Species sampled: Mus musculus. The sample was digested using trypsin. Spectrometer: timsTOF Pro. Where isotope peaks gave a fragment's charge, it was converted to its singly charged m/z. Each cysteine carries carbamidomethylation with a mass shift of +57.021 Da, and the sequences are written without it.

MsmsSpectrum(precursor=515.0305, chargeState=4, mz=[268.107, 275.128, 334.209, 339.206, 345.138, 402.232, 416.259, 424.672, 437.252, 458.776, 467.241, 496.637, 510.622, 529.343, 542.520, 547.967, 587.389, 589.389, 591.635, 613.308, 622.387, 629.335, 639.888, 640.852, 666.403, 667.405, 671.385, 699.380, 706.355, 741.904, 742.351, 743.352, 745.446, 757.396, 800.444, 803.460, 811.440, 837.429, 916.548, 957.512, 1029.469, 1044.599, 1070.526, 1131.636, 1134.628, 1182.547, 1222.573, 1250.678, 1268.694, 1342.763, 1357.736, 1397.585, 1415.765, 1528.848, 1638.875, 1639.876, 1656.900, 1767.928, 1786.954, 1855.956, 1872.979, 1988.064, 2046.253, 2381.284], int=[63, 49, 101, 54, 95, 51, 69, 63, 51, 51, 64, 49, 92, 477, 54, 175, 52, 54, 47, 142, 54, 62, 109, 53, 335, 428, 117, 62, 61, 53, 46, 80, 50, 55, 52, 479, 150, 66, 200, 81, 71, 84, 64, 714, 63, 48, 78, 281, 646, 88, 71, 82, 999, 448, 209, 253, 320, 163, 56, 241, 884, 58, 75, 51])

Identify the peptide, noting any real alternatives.
1. AISEQLFHSQIHHLQIR 0.99

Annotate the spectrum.
1415.765 is y11+ | 1872.979 is y15+ | 1131.636 is y9+ | 1268.694 is y10+ | 803.460 is y6+ | 529.343 is y4+ | 1528.848 is y12+ | 666.403 is y5+ | 1656.900 is y13+ | 1250.678 is y10-H2O+ | 1639.876 is y13-NH3+ | 1855.956 is y15-NH3+ | 1638.875 is y13-H2O+ | 916.548 is y7+ | 1767.928 is y14-H2O+ | 345.138 is int(SEQ) | 1044.599 is y8+ | 416.259 is y3+ | 699.380 is y11-H2O++ | 402.232 is y6++ | 458.776 is y7++

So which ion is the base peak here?
Ion: y11+. m/z: 1415.765. Corresponds to the last 11 residues (FHSQIHHLQIR), charge 1+.